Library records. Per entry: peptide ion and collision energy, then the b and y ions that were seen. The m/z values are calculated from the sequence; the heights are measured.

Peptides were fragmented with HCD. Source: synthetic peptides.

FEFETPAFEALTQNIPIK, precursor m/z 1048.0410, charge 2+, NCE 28
147.113 ... 7 = y1 / 260.197 ... 1 = y2 / 277.118 ... 64 = b2 / 357.250 ... 66 = y3 / 424.187 ... 18 = b3 /
470.334 ... 6 = y4 / 553.229 ... 15 = b4 / 584.377 ... 6 = y5 / 654.277 ... 27 = b5 / 712.435 ... 7 = y6 /
721.406 ... 20 = y13^2 / 771.930 ... 10 = y14^2 / 813.483 ... 18 = y7 / 822.367 ... 8 = b7 / 909.985 ... 2 = y16^2 /
926.567 ... 13 = y8 / 969.435 ... 7 = b8 / 997.604 ... 20 = y9 / 1098.478 ... 5 = b9 / 1126.647 ... 20 = y10 /
1273.715 ... 16 = y11 / 1282.599 ... 2 = b11 / 1344.752 ... 7 = y12 / 1441.805 ... 100 = y13 / 1542.853 ... 14 = y14 /
1671.895 ... 2 = y15

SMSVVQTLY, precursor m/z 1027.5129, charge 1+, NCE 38
182.081 ... 13 = y1 / 219.080 ... 95 = b2 / 295.165 ... 10 = y2 / 306.112 ... 100 = b3 / 405.180 ... 31 = b4 /
504.249 ... 8 = b5

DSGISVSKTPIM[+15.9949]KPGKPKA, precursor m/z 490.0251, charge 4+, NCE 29
203.066 ... 31 = b2 / 218.150 ... 3 = y2 / 260.088 ... 4 = b3 / 299.190 ... 4 = y6^2 / 315.203 ... 10 = y3 /
361.551 ... 7 = y10^3 / 373.172 ... 4 = b4 / 436.755 ... 4 = y8^2 / 454.243 ... 1 = b13^3 / 466.943 ... 13 = y13^3 /
493.297 ... 3 = y9^2 / 499.966 ... 22 = y14^3 / 528.976 ... 100 = y15^3 / 541.823 ... 35 = y10^2 / 559.272 ... 3 = b6 /
566.671 ... 15 = y16^3 / 585.678 ... 100 = y17^3 / 592.347 ... 21 = y11^2 / 597.372 ... 31 = y6 / 614.689 ... 22 = y18^3 /
656.394 ... 7 = y12^2 / 699.911 ... 37 = y13^2 / 725.467 ... 3 = y7 / 749.445 ... 12 = y14^2 / 792.961 ... 31 = y15^2 /
1082.639 ... 3 = y10

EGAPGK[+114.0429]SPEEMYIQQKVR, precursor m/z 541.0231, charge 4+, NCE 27
175.119 ... 5 = y1 / 187.071 ... 11 = b2 / 258.108 ... 6 = b3 / 274.187 ... 3 = y2 / 329.703 ... 2 = y5^2 /
386.245 ... 4 = y6^2 / 402.282 ... 5 = y3 / 467.777 ... 16 = y7^2 / 474.247 ... 43 = y11^3 / 503.257 ... 10 = y12^3 /
530.341 ... 9 = y4 / 533.297 ... 23 = y8^2 / 583.970 ... 5 = y13^3 / 597.819 ... 32 = y9^2 / 602.977 ... 8 = y14^3 /
635.328 ... 100 = y15^3 / 654.321 ... 5 = b6 / 658.399 ... 15 = y5 / 659.007 ... 6 = y16^3 / 662.340 ... 22 = y10^2 /
710.866 ... 50 = y11^2 / 741.353 ... 3 = b7 / 754.382 ... 20 = y12^2 / 771.484 ... 11 = y6 / 903.962 ... 3 = y14^2 /
934.547 ... 7 = y7 / 1065.587 ... 4 = y8 / 1194.630 ... 1 = y9

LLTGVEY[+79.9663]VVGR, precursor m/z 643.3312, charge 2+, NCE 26
175.119 ... 9 = y1 / 227.175 ... 41 = b2 / 232.140 ... 17 = y2 / 328.223 ... 15 = b3 / 331.209 ... 7 = y3 /
385.245 ... 5 = b4 / 401.678 ... 3 = y6^2 / 430.277 ... 6 = y4 / 451.213 ... 10 = y7^2 / 479.723 ... 4 = y8^2 /
484.313 ... 9 = b5 / 530.247 ... 100 = y9^2 / 586.789 ... 14 = y10^2 / 613.356 ... 2 = b6 / 673.307 ... 21 = y5 /
802.349 ... 63 = y6 / 901.418 ... 16 = y7 / 955.454 ... 3 = b8 / 958.439 ... 51 = y8 / 1054.522 ... 2 = b9 /
1059.487 ... 75 = y9 / 1172.571 ... 2 = y10

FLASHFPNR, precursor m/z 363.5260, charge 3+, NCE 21
175.119 ... 3 = y1 / 193.611 ... 1 = y3^2 / 261.160 ... 8 = b2 / 267.145 ... 2 = y4^2 / 278.648 ... 1 = b5^2 /
335.675 ... 31 = y5^2 / 352.182 ... 1 = b6^2 / 379.191 ... 19 = y6^2 / 386.215 ... 34 = y3 / 414.709 ... 100 = y7^2 /
471.251 ... 49 = y8^2 / 533.283 ... 22 = y4 / 556.288 ... 6 = b5 / 670.342 ... 3 = y5 / 757.374 ... 3 = y6

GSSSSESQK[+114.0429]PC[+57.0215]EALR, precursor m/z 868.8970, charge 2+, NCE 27
175.119 ... 4 = y1 / 288.203 ... 2 = y2 / 359.240 ... 6 = y3 / 488.283 ... 2 = y4 / 535.199 ... 4 = b6 /
622.231 ... 2 = b7 / 648.313 ... 2 = y5 / 666.322 ... 2 = y10^2 / 709.838 ... 8 = y11^2 / 745.366 ... 100 = y6 /
750.290 ... 5 = b8 / 753.354 ... 8 = y12^2 / 796.870 ... 9 = y13^2 / 840.386 ... 4 = y14^2 / 987.504 ... 24 = y7 /
992.428 ... 30 = b9 / 1115.563 ... 13 = y8 / 1202.595 ... 24 = y9 / 1331.637 ... 7 = y10 / 1378.554 ... 3 = b12 /
1418.669 ... 5 = y11

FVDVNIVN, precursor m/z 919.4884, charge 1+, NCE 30
133.061 ... 5 = y1 / 232.129 ... 26 = y2 / 247.144 ... 32 = b2 / 362.171 ... 100 = b3 / 461.239 ... 40 = b4 /
575.282 ... 43 = b5 / 688.366 ... 52 = b6

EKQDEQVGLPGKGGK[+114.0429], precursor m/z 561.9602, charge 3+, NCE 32
261.156 ... 4 = y1 / 318.177 ... 3 = y2 / 329.188 ... 37 = y6^2 / 375.199 ... 5 = y3 / 379.669 ... 2 = b6^2 /
386.203 ... 1 = b3 / 429.204 ... 1 = b7^2 / 457.714 ... 2 = b8^2 / 501.230 ... 2 = b4 / 503.294 ... 7 = y4 /
560.315 ... 9 = y5 / 630.273 ... 3 = b5 / 657.368 ... 100 = y6 / 758.332 ... 10 = b6 / 770.452 ... 5 = y7 /
827.473 ... 10 = y8 / 857.400 ... 2 = b7 / 914.421 ... 16 = b8 / 926.542 ... 1 = y9 / 1027.505 ... 3 = b9

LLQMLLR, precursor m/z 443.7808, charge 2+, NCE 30
175.119 ... 27 = y1 / 227.175 ... 15 = b2 / 288.203 ... 10 = y2 / 355.234 ... 4 = b3 / 401.287 ... 17 = y3 /
532.328 ... 36 = y4 / 660.386 ... 100 = y5 / 773.470 ... 22 = y6

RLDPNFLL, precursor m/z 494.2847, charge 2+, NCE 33
132.102 ... 13 = y1 / 245.186 ... 11 = y2 / 270.192 ... 3 = b2 / 298.661 ... 6 = b5^2 / 372.195 ... 4 = b6^2 /
385.219 ... 40 = b3 / 482.272 ... 8 = b4 / 596.315 ... 100 = b5 / 743.383 ... 100 = b6 / 856.468 ... 15 = b7

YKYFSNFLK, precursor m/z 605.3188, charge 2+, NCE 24
147.113 ... 5 = y1 / 260.197 ... 2 = y2 / 292.166 ... 37 = b2 / 407.265 ... 1 = y3 / 455.229 ... 9 = b3 /
521.308 ... 2 = y4 / 523.787 ... 20 = y8^2 / 602.297 ... 2 = b4 / 608.340 ... 8 = y5 / 755.409 ... 22 = y6 /
918.472 ... 100 = y7 / 950.441 ... 3 = b7 / 1046.567 ... 2 = y8 / 1063.525 ... 4 = b8